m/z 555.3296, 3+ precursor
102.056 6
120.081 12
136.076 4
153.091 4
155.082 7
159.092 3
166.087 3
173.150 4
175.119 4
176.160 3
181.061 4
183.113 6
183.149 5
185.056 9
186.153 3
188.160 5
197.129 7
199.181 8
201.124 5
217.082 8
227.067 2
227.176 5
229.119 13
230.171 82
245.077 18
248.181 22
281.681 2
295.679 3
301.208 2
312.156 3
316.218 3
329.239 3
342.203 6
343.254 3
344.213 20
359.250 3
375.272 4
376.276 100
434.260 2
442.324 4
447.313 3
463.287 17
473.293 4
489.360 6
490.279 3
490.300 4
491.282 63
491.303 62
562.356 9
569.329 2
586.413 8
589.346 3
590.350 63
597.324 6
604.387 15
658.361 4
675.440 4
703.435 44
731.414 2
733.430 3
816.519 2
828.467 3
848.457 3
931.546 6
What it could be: {"[TMT6plex]-NFVLLDELDK[TMT6plex]": "confident"}
Modifications: a TMT 6/10/11-plex tag on the N-terminus and a TMT 6/10/11-plex tag on K10; Elemental formula: C71[13C]8H128N14[15N]2O22; Calculated mass: 1662.9598 Da; Precursor mass error: +4.3 ppm; Cleavages seen: 9 of 9; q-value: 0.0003; Protein: UBC core domain-containing protein (EMIHUDRAFT_416247, R1E340); Protein positions: 14-23; Species: Emiliania huxleyi; Precursor neutral mass: 1662.967 Da
Assigned peaks: 102.056: imm. E | 120.081: imm. F | 199.181: internal-LL-CO | 201.124: internal-LD-CO | 217.082: internal-DE-CO | 227.067: internal-DE-H2O | 227.176: internal-LL | 229.119: internal-LD | 230.171: tag ion | 245.077: internal-DE | 316.218: a1 | 342.203: internal-LLD | 344.213: b1 | 359.250: y1-NH3 | 376.276: y1 | 463.287: a2 | 473.293: y2-H2O | 491.282: b2 | 491.303: y2 | 562.356: a3 | 590.350: b3 | 604.387: y3 | 675.440: a4 | 703.435: b4 | 733.430: y4 | 816.519: b5 | 848.457: y5 | 931.546: b6

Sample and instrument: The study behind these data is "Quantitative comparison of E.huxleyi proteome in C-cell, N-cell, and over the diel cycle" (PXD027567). The sample was sourced from Emiliania huxleyi. For digestion, trypsin was used. Run on Q Exactive HF, fragmented with HCD.